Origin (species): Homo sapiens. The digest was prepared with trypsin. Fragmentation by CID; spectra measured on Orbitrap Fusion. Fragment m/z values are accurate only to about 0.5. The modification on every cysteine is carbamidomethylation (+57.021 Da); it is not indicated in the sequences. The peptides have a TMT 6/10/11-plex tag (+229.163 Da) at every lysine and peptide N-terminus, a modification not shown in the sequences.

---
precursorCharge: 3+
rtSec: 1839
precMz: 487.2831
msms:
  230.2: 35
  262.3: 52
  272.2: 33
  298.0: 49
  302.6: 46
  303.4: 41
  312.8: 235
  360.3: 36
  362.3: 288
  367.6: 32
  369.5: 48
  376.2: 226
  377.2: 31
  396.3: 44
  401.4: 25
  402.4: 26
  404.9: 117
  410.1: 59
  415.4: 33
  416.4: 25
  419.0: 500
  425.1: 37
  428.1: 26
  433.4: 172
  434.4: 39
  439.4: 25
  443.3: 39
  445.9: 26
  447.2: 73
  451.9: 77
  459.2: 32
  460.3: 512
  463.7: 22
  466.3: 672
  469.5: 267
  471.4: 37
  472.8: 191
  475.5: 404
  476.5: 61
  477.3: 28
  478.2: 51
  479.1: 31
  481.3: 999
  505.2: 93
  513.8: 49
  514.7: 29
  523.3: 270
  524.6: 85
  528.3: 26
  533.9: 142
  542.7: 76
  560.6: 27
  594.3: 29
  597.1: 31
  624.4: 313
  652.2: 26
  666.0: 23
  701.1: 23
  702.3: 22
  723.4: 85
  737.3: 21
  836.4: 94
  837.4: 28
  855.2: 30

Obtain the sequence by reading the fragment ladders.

The precursor ion (m/z 487.2831, charge 3+) has a neutral mass of 1458.827 Da.

Start at 19.018 (water plus a proton) and follow the y series from the C-terminus:
y1 376.2: +357.2 = K(+229.16)
y2 523.3: +147.1 = a mass that would fit F, or M(+15.99)
y3 624.4: +101.1 = T
Subtracting the last y ion from MH+: 835.4 = a stretch of undetermined residues

We read the b series from the N-terminus, starting from a proton (1.007):
b ion 594.3: +593.3 = a stretch of undetermined residues
b ion 723.4: +129.1 = E
b ion 836.4: +113.0 = L/I
MH+ minus water minus the last b ion: 605.4 = a stretch of undetermined residues

Partial sequence: [593.3]ELT[147.1]K. Each L may be isoleucine.

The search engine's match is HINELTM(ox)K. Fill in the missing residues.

(tmt)-HIN accounts for the 593.3 gap (calc. 593.349).
M(ox) accounts for the 147.1 gap (calc. 147.035).
The peptide's calculated mass is 1458.827 Da.

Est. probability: 99%
Fragment matches: {"481.3": "prec-H2O 3+", "460.3": "b6-H2O 2+", "419.0": "b5 2+", "624.4": "y3", "362.3": "b4 2+", "523.3": "y2", "469.5": "b6 2+", "312.8": "y3 2+", "376.2": "y1", "533.9": "b7-H2O 2+", "836.4": "b5", "505.2": "y2-H2O", "723.4": "b4", "377.2": "y1 isotope", "594.3": "b3", "837.4": "b5 isotope"}